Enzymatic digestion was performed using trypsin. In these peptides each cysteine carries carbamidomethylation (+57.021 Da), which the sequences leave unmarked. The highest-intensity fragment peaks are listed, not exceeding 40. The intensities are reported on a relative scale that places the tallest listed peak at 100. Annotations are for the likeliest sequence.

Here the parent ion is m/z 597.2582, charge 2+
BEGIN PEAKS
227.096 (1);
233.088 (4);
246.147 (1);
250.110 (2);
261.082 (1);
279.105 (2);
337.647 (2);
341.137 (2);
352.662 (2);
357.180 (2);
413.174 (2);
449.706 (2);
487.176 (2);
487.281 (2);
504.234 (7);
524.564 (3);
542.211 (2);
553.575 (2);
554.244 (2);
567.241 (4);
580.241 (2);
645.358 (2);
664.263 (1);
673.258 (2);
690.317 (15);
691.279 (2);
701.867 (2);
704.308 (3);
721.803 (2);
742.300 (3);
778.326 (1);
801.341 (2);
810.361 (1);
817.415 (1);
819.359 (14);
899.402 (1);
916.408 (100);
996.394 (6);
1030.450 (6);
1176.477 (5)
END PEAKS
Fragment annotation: {"y4": 504.234, "y5 +W": 690.317, "y6 +E": 819.359, "y7 +P": 916.408, "y8 +N": 1030.450, "y3-18": 357.180, "y6-18": 801.341, "y7-18^2": 449.706, "b2-17": 261.082, "b4-17": 487.176, "b5-17": 673.258, "int PEWEEA": 742.300}
Putative peptide: YNPEWEEAR
Reliability: 99%
Modified residues: none
Molecular formula: C53H72N14O18
Calculated mass: 1192.5149 Da
Precursor mass error: -10.9 ppm
Explained intensity: 72%
Bonds covered: 5 of 8
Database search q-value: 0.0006